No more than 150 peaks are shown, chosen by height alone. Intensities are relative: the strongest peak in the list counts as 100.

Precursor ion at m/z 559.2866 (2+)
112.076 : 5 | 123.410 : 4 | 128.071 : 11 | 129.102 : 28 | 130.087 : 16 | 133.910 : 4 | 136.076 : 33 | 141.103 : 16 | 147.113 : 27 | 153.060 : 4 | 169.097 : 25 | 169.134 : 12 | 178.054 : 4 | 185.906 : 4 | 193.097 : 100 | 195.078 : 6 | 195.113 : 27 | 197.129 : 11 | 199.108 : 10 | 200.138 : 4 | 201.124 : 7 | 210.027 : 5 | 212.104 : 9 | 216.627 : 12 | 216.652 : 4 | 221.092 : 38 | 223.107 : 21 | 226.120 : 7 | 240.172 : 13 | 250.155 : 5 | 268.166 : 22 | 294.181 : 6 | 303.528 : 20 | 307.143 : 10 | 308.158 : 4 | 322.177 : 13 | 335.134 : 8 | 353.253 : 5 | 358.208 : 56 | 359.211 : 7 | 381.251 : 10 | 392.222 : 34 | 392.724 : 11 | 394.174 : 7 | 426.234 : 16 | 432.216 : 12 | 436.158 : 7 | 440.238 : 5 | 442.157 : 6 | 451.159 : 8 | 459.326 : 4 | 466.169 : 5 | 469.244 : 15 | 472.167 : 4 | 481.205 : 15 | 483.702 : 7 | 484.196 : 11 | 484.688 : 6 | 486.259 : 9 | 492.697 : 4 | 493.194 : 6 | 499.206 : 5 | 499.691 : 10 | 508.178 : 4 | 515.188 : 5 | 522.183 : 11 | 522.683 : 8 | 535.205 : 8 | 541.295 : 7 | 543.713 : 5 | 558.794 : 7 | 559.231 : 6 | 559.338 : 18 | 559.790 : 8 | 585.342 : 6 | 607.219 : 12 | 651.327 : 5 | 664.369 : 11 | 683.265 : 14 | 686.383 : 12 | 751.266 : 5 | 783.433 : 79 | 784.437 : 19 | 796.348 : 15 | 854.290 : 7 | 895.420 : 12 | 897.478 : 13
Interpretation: GYNPTVQPNK
ID confidence: near certain
Modified residues: none
Calculated mass: 1116.5564 Da
Precursor error: +2.0 ppm
Intensity explained: 49%
Cleavages seen: 5 of 9
Precursor neutral mass: 1116.559 Da
Stretches of unproven order: G1-Y2, T5-Q7, P8-N9
Assigned peaks:
a2: 193.097
y7: 783.433
y3: 358.208
b2: 221.092
y7++: 392.222
imm Y: 136.076
y1-H2O: 129.102
y1: 147.113
y7 M+1: 784.437
y1-NH3: 130.087
PTVQ internal: 426.234
y4-NH3: 469.244
y8: 897.478
y6: 686.383
y7++ M+1: 392.724
PT internal: 199.108
a3: 307.143
NP internal: 212.104
b3: 335.134
TV internal: 201.124
y3 M+1: 359.211
QP internal: 226.120
y8-H2O++: 440.238

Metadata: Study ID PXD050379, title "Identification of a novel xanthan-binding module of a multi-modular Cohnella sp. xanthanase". Taxonomy: Cohnella sp. Sample details: strain: 56 VKM B-36720; genome: JAZDQE000000000; material: culture supernatant (secretome); extract: in-gel tryptic digest. The digestion used trypsin. The instrument in this experiment was Q Exactive HF; ions were fragmented by HCD.